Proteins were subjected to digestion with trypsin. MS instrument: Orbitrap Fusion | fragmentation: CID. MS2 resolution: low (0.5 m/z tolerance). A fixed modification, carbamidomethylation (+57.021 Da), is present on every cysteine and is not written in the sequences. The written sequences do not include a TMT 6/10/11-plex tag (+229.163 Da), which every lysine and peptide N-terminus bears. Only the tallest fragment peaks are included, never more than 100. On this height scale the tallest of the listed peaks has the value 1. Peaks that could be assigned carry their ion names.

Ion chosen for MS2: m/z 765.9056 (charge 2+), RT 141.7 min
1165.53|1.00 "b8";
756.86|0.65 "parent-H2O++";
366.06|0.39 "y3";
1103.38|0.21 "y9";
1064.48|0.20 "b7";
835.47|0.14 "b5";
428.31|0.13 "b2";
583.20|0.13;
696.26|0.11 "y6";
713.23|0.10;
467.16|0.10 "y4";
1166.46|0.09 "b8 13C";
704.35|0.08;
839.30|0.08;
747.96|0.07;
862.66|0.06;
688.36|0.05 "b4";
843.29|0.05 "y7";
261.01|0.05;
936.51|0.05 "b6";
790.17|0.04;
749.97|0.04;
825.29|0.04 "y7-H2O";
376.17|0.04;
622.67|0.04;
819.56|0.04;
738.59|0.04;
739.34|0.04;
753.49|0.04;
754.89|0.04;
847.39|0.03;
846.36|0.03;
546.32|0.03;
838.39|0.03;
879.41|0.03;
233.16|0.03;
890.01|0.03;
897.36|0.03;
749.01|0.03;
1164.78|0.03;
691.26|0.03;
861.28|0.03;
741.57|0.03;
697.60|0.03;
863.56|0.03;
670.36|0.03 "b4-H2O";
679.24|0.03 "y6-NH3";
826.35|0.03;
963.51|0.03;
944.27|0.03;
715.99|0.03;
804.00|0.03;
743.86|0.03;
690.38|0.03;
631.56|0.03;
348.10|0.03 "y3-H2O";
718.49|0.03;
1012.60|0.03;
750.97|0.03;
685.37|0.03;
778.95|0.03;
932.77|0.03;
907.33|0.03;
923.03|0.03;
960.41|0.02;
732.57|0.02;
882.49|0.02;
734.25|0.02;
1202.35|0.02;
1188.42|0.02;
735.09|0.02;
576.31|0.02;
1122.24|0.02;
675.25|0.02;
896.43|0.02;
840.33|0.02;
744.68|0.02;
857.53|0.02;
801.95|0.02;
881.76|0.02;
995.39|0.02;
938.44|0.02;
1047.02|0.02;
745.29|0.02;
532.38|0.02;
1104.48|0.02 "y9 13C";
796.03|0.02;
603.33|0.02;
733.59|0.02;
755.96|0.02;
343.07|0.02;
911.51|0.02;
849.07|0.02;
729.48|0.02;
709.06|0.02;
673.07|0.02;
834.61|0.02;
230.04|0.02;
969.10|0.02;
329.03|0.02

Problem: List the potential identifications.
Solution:
#1 VVPYFTQTPYS - 99%

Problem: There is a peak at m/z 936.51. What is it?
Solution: Ion: b6. m/z: 936.51. Corresponds to the first 6 residues (VVPYFT), charge 1+.